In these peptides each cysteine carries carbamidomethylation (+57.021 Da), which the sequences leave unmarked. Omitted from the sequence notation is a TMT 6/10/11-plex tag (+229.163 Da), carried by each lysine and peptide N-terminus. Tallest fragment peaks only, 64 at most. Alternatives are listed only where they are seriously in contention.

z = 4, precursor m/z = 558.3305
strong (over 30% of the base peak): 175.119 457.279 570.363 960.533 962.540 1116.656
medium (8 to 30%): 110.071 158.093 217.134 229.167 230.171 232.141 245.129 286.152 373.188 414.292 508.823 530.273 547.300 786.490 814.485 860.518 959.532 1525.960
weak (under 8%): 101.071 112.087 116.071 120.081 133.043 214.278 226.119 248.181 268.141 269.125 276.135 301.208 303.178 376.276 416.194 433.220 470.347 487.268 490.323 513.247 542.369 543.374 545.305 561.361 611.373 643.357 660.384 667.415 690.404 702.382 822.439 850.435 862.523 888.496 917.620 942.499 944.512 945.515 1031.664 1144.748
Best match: LFAECHVINPSKK (prob. 0.90)
Modified residues: only the fixed ones; Molecular formula: C93[13C]12H171N22[15N]3O25S; Calculated mass: 2229.2912 Da; Precursor mass error: +0.7 ppm; Share of listed intensity explained: 13%; Backbone bonds with an ion: 8 of 12; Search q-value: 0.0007; Organism: Homo sapiens; Stretches of unproven order: L1-F2, H6-V7, P10-K12
Annotated peaks:
110.071  imm H
230.171  tag ion
917.620  y(4)
133.043  imm C(cam)
690.404  b(4)
850.435  b(5)
561.361  b(3)
1031.664  y(5)
490.323  b(2)
120.081  imm F
822.439  a(5)
376.276  y(1)
1144.748  y(6)

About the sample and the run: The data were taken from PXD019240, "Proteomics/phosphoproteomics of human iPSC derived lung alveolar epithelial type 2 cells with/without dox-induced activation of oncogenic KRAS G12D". organism=Homo sapiens. The sample: strain: iPSC line with NKX2-1 GFP and SFTPC tdTomato reporters; material: iPSC-derived alveolar epithelial type 2 cells; genotype: doxycycline-inducible KRAS G12D in AAVS1; extract: whole proteome; tmt mix: doxycycline vs vehicle. Protease for the digest: trypsin. Data were collected on Q Exactive HF-X. Fragment m/z values are singly charged equivalents where a charge could be assigned, and as recorded otherwise.